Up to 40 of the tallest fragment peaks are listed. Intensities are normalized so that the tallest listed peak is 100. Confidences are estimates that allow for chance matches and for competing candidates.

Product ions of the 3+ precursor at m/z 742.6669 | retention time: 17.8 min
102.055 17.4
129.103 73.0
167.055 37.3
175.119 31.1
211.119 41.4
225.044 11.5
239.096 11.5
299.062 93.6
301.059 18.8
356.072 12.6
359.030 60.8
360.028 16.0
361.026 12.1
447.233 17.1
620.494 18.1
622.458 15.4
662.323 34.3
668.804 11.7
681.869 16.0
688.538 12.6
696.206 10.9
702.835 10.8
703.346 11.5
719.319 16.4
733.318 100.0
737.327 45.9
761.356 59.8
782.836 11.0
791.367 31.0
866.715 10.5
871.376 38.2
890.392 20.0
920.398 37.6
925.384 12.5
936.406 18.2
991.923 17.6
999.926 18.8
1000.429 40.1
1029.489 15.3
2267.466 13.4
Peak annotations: 175.12 [y1 +R] | 447.23 [y4 +SQG] | 662.32 [y6 +SQ] | 791.37 [y7 +E] | 920.40 [y8 +E] | 668.80 [y11^2 +RME] | 733.32 [y12^2 +E] | 871.38 [y14^2 +FE] | 999.93 [y16^2 +QE] | 761.36 [b6] | 890.39 [b7 +E] | 782.84 [b12^2] | 211.12 [b2-NH3] | 1029.49 [b8-NH3] | 925.38 [b15-NH3^2] | 102.06 [imm. E] | 1000.43 [y16^2 isotope]
Top hit: ARQEFEERMEEESQSQGR
P(correct): 99%
Mods: none
Error: +1.0 ppm
Matched intensity: 49%
Protein match: Structural maintenance of chromosomes protein 1A (SMC1A, Q14683)
Position in protein: 346-363
Stretches of unproven order: A1-R2, Q3-E4, F5-E6, R8-E10, S13-Q14, S15-G17

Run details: Sample: Homo sapiens. Digestion: trypsin. Fragmented using HCD.